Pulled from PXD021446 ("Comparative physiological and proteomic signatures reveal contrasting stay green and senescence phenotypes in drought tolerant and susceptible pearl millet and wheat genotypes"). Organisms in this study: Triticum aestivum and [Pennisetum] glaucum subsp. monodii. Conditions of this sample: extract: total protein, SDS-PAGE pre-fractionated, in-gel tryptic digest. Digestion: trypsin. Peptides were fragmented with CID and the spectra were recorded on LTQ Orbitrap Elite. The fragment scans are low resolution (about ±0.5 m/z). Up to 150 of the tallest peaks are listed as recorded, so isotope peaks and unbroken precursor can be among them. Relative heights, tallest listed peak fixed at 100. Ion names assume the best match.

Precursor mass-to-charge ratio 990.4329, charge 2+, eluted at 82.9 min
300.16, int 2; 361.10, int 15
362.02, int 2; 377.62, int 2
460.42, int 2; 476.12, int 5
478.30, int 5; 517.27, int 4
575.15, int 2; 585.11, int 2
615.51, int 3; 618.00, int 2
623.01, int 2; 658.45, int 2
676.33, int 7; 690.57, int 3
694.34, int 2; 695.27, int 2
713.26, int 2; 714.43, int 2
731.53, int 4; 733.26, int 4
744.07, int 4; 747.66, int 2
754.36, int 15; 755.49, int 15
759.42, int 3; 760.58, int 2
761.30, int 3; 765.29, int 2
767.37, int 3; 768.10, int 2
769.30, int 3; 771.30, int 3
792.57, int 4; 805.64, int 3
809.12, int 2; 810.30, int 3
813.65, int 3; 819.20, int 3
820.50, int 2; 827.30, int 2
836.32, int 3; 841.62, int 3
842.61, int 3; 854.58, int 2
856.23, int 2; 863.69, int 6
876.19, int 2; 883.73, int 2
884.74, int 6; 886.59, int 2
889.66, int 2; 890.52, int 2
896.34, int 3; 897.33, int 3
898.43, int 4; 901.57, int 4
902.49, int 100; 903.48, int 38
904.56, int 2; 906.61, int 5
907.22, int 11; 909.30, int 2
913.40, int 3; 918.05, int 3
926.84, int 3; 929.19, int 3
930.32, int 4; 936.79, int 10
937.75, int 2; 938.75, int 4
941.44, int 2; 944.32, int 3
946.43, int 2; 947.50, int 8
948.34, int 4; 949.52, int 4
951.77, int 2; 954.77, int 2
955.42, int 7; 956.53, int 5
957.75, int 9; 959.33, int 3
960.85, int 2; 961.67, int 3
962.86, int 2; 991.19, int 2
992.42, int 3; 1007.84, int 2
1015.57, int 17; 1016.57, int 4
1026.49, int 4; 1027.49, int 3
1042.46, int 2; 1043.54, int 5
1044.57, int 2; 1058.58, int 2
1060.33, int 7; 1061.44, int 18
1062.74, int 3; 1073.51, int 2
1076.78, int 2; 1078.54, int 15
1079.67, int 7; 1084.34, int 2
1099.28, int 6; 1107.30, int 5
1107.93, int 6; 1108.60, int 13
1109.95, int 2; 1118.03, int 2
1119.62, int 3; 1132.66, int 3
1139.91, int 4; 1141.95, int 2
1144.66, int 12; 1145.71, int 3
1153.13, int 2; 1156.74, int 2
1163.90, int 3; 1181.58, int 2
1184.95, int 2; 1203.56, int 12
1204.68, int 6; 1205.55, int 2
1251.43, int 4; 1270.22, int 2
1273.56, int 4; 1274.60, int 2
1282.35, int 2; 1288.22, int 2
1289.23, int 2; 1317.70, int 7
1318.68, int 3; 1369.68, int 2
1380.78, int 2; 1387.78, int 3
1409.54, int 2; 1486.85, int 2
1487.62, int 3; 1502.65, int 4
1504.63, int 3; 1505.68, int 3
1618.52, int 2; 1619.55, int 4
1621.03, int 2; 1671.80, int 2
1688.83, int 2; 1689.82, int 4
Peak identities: 361.10: y2 +WR, 676.33: y5 +TVD, 902.49: y7 +PE, 1015.57: y8 +L, 1144.66: y9 +E, 1273.56: y10 +E, 1502.65: y12 +DN, 478.30: b4, 836.32: b7 +DNE, 1078.54: b9 +EL, 1504.63: b13, 1061.44: b9-NH3, 1487.62: b13-NH3, 362.02: y2 M+1, 903.48: y7 M+1, 1016.57: y8 M+1, 1079.67: b9 M+1, 1145.71: y9 M+1, 1274.60: y10 M+1, 1505.68: b13 M+1
Suggested sequence: YQADDNEELPETVDWR
Estimated confidence: very high, 99%
Other contenders: n/a
Modifications: none | Theoretical neutral mass: 1978.8545 Da | Precursor error: -1.6 ppm | Matched intensity: 37% | Bond coverage: 8 of 15 | Measured neutral mass: 1978.851 Da | Order not fixed by the main ion series: Y1-D4, D5-N6, P10-E11, T12-V13, W15-R16